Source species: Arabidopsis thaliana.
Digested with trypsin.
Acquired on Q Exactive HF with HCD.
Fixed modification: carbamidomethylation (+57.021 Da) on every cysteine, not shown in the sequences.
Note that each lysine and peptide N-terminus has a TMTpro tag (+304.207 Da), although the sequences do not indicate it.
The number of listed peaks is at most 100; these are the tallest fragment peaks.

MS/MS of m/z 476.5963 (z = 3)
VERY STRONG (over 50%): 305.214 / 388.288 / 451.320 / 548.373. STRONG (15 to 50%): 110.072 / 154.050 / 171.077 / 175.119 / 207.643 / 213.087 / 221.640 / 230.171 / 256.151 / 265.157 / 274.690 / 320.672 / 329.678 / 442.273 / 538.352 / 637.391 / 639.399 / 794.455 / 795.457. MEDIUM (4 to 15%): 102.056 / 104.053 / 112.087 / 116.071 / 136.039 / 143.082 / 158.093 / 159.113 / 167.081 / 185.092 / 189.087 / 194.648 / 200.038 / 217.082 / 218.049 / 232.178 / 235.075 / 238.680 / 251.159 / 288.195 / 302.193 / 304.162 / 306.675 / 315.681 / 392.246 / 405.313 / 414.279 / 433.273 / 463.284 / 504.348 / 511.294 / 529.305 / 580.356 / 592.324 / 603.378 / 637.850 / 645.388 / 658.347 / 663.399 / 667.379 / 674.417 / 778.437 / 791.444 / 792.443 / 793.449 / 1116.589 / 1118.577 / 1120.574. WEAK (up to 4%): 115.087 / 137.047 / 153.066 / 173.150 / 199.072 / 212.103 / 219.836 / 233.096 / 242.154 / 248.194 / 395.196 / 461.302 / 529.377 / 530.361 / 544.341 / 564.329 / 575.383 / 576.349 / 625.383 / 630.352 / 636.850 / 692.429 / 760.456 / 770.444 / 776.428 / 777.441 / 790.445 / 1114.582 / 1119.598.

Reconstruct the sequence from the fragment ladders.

Precursor m/z 476.5963, charge 3+, neutral mass 1426.767 Da.

For the y series, read from the C-terminus and start from water plus a proton (19.018):
y1 451.320: +432.302 = K(+304.21)
y2 538.352: +87.032 = S
y3 639.399: +101.047 = T
y4 770.444: +131.045 = M
Subtract the last y ion from the whole peptide (MH+): 657.33 = an unresolved gap

b-ion ladder, read starting at the N-terminus, from a single proton (1.007):
b1 442.273: +441.266 = H with the terminal +304.21
b2 529.305: +87.032 = S
b3 658.347: +129.042 = E

HSEMTSK is the matched peptide, and its calculated mass is 1426.774 Da.

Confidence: 0.99
Fragment annotation:
| m/z | ion |
|---|---|
| 102.056 | imm. E |
| 104.053 | imm. M |
| 110.072 | imm. H |
| 221.640 | b1++ |
| 256.151 | b2-H2O++ |
| 265.157 | b2++ |
| 305.214 | tag ion |
| 320.672 | b3-H2O++ |
| 329.678 | b3++ |
| 395.196 | b4++ |
| 414.279 | a1 |
| 442.273 | b1 |
| 451.320 | y1 |
| 511.294 | b2-H2O |
| 529.305 | b2 |
| 538.352 | y2 |
| 630.352 | a3 |
| 639.399 | y3 |
| 658.347 | b3 |
| 770.444 | y4 |